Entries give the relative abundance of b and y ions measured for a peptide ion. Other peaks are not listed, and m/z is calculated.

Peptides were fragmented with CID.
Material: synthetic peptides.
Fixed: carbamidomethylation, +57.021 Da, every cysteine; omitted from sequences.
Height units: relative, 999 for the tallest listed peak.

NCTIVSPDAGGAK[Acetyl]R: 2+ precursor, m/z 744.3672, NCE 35
275.081 100 = b2
345.224 10 = y2
358.688 10 = y7++
376.129 50 = b3
416.262 10 = y3
473.283 30 = y4
489.213 130 = b4
530.305 80 = y5
588.281 270 = b5
601.342 50 = y6
657.311 100 = b13++
675.313 170 = b6
687.346 20 = y13++
716.369 40 = y7
813.421 609 = y8
887.393 20 = b8
900.453 999 = y9
958.430 50 = b9
999.522 799 = y10
1015.451 20 = b10
1112.606 130 = y11
1143.510 10 = b12
1213.654 130 = y12
1313.615 40 = b13

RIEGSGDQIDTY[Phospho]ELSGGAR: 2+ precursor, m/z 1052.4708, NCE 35
303.178 10 = y3
360.199 40 = y4
399.235 190 = b3
447.231 50 = y5
456.257 30 = b4
543.289 40 = b5
560.315 110 = y6
600.310 70 = b6
689.358 40 = y7
715.337 999 = b7
752.819 10 = y13++
781.330 20 = y14++
843.396 100 = b8
872.875 30 = b15++
901.386 30 = b16++
929.896 30 = b17++
932.387 80 = y8
956.480 210 = b9
965.415 40 = b18++
974.420 20 = y18++
1033.435 849 = y9
1071.506 759 = b10
1148.462 270 = y10
1172.554 50 = b11
1261.546 130 = y11
1389.605 70 = y12
1415.584 20 = b12
1504.632 30 = y13
1544.626 110 = b13
1561.653 60 = y14
1648.685 20 = y15
1657.711 90 = b14
1705.707 250 = y16
1744.743 20 = b15
1801.764 10 = b16
1834.749 20 = y17
1858.786 10 = b17
1929.823 70 = b18
1947.833 10 = y18

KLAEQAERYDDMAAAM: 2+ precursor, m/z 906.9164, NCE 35
494.210 10 = y5
602.801 20 = b10++
641.362 20 = b6
660.315 70 = b11++
725.835 70 = b12++
750.808 10 = y13++
761.354 360 = b13++
770.404 20 = b7
796.872 799 = b14++
832.391 999 = b15++
842.869 40 = y15++
926.505 30 = b8
1043.428 30 = y9
1089.569 20 = b9
1172.471 10 = y10
1204.596 80 = b10
1243.508 20 = y11
1319.623 80 = b11
1371.567 20 = y12
1450.663 20 = b12
1521.700 20 = b13
1571.646 20 = y14
1684.731 10 = y15

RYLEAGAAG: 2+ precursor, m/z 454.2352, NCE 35
147.076 40 = y2
275.135 10 = y4
346.172 20 = y5
381.201 190 = b7++
416.719 999 = b8++
433.256 20 = b3
562.298 20 = b4
633.336 30 = b5
690.357 20 = b6
761.394 280 = b7

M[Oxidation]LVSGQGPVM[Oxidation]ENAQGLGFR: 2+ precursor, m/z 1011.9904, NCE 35
322.187 45 = y2
360.195 164 = b3
379.209 492 = y3
447.227 75 = b4
492.293 104 = y4
504.249 45 = b5
549.314 626 = y5
569.769 15 = y10++
632.307 164 = b6
677.373 283 = y6
689.329 75 = b7
696.340 60 = y13++
748.410 209 = y7
760.370 60 = y14++
786.381 30 = b8
788.880 119 = y15++
832.396 611 = y16++
862.453 239 = y8
881.931 418 = y17++
885.450 179 = b9
938.473 45 = y18++
991.496 283 = y9
1032.485 75 = b10
1138.531 447 = y10
1161.528 119 = b11
1237.599 30 = y11
1275.571 149 = b12
1334.652 418 = y12
1346.608 149 = b13
1391.674 999 = y13
1474.667 253 = b14
1519.732 75 = y14
1531.688 60 = b15
1576.754 253 = y15
1644.772 298 = b16
1663.786 358 = y16
1701.793 30 = b17
1762.854 15 = y17
1848.862 75 = b18

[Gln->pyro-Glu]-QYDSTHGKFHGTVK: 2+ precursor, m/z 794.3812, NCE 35
246.181 10 = y2
275.103 30 = b2
347.229 30 = y3
386.648 50 = b7++
390.130 60 = b3
404.250 120 = y4
477.162 30 = b4
505.780 200 = y9++
524.230 30 = b9++
541.309 130 = y5
556.304 50 = y10++
578.209 20 = b5
592.760 50 = b10++
599.820 460 = y11++
621.270 30 = b11++
657.333 70 = y12++
671.794 150 = b12++
688.378 300 = y6
715.268 250 = b6
721.328 999 = b13++
772.290 210 = b7
816.473 100 = y7
873.494 549 = y8
900.385 180 = b8
1010.553 170 = y9
1047.453 60 = b9
1111.601 20 = y10
1184.512 200 = b10
1241.533 50 = b11
1342.581 50 = b12
1441.650 40 = b13

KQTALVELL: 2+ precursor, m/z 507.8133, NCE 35
215.126 20 = b4++
245.186 210 = y2
257.161 10 = b2
321.203 10 = b6++
358.208 30 = b3
374.229 300 = y3
385.724 150 = b7++
429.246 90 = b4
442.266 999 = b8++
473.297 190 = y4
542.330 250 = b5
586.381 40 = y5
641.398 579 = b6
657.418 40 = y6
758.466 20 = y7
770.441 709 = b7
883.525 380 = b8
886.524 10 = y8

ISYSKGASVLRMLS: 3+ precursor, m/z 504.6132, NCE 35
201.123 133 = b2
310.183 22 = y5++
359.718 33 = y6++
397.706 11 = b8++
403.234 22 = y7++
438.752 67 = y8++
447.240 67 = b9++
467.263 78 = y9++
531.310 22 = y10++
574.826 89 = y11++
579.314 11 = b5
581.833 44 = b11++
619.360 189 = y5
647.353 255 = b12++
656.358 999 = y12++
699.874 666 = y13++
703.895 588 = b13++
707.372 33 = b7
718.428 33 = y6
794.404 33 = b8
805.460 11 = y7
893.473 33 = b9

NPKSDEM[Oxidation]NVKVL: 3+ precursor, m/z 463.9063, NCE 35
170.603 10 = b3++
231.170 70 = y2
286.692 20 = y5++
336.153 20 = b6++
340.198 20 = b3
359.265 120 = y3
360.210 140 = y6++
409.671 220 = b7++
424.731 130 = y7++
427.230 50 = b4
458.334 50 = y4
482.244 30 = y8++
516.227 140 = b9++
525.760 30 = y9++
542.257 30 = b5
572.377 230 = y5
580.274 170 = b10++
589.808 60 = y10++
629.808 999 = b11++
638.334 150 = y11++
671.299 40 = b6
719.412 20 = y6
1031.446 20 = b9

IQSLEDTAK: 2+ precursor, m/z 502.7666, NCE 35
242.150 330 = b2
319.198 30 = y3
329.182 40 = b3
434.225 40 = y4
442.266 20 = b4
446.225 90 = y8++
563.267 60 = y5
571.309 10 = b5
676.351 90 = y6
686.336 20 = b6
763.383 999 = y7
858.420 10 = b8
891.442 30 = y8

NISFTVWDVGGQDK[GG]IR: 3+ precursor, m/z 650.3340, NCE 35
228.134 30 = b2
444.238 10 = y7++
493.773 20 = y8++
551.286 10 = y9++
693.860 10 = y11++
744.384 50 = y12++
817.918 100 = y13++
861.434 999 = y14++
887.469 20 = y7